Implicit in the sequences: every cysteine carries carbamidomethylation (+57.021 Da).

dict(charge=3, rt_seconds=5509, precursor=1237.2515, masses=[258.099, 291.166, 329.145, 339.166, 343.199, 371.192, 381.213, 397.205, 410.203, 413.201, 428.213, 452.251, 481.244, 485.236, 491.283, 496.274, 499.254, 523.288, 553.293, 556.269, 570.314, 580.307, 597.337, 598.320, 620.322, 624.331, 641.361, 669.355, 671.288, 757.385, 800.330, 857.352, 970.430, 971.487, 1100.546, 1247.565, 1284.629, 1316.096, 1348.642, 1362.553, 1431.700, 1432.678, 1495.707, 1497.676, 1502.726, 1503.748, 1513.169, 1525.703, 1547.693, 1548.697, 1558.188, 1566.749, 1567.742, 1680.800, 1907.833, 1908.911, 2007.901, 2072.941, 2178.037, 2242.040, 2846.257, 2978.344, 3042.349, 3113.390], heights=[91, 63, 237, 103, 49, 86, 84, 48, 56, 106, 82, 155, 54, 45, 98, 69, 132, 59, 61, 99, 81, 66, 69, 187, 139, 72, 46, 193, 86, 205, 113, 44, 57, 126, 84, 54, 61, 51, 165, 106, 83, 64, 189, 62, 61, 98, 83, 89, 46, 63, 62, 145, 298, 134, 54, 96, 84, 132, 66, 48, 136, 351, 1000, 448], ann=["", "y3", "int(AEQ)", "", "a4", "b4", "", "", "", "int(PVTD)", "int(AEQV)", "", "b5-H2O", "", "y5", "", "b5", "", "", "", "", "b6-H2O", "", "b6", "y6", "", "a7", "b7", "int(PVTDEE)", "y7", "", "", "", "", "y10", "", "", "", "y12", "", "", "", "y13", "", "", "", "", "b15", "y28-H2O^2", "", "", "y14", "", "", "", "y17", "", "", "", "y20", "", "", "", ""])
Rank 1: GIAEQVAPVTDEEEGLYNDIAFTM(+15.99)ETLHESLGSK
Assignment confidence: very likely, 90%
PTMs: oxidation on M24
Calculated mass: 3708.7353 Da
Error: -0.7 ppm
Neutral mass: 3708.733 Da

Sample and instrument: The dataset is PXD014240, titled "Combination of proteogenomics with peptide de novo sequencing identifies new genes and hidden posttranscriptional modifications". The biological material was derived from Sordaria macrospora. Proteins were proteolysed with trypsin.